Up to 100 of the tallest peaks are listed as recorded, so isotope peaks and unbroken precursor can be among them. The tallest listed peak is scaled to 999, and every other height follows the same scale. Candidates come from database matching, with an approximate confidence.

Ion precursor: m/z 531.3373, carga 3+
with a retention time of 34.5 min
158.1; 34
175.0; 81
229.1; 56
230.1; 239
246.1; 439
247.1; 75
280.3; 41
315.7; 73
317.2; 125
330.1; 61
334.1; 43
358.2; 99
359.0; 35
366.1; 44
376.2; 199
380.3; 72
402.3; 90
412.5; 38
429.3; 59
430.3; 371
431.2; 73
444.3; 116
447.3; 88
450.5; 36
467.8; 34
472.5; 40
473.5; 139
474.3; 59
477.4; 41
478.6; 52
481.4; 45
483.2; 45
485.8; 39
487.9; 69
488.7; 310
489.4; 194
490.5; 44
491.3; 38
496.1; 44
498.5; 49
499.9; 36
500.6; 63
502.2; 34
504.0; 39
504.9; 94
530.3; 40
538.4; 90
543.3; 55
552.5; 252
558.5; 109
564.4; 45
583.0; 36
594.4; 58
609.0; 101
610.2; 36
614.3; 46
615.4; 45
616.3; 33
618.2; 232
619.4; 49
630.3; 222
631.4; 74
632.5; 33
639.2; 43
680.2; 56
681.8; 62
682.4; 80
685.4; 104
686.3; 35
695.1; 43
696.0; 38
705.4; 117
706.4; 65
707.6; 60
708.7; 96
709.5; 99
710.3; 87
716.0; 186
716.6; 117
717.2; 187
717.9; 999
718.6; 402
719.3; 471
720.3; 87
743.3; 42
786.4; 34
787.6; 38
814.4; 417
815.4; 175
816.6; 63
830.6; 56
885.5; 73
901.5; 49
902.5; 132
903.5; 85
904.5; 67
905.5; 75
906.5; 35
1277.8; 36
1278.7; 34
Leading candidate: (tmt)-K(tmt)ATQSEIK(tmt)
Posterior probability: 99%
Modifications: a TMT 6/10/11-plex tag on the N-terminus, a TMT 6/10/11-plex tag on K1 and a TMT 6/10/11-plex tag on K8
Explained intensity: 17%
Cleavages seen: 5 of 7
Order taken from the database: K1-A2, T3-Q4
Labelled peaks: 358.2 -> y1-18 | 376.2 -> y1 | 444.3 -> b4^2+ | 467.8 -> y6^2+ | 487.9 -> b5^2+ | 489.4 -> y2 | 490.5 -> y2 isotope | 552.5 -> b6^2+ | 609.0 -> b7^2+ | 618.2 -> y3 | 630.3 -> a2 | 705.4 -> y4 | 706.4 -> y4 isotope

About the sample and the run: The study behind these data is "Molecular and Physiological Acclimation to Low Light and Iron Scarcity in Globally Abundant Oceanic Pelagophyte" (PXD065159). In terms of species, the sample is from Pelagomonas calceolata. Experimental condition: strain: CCMP1756; material: cells; medium: Aquil synthetic seawater; mixed conditions: iron replete, deplete and resupply at high and low light, day and night, plus pooled reference; fraction: 4. The digest was prepared with trypsin. Fragmentation by CID; spectra measured on LTQ Orbitrap Velos. The fragment scans are low resolution (about ±0.5 m/z).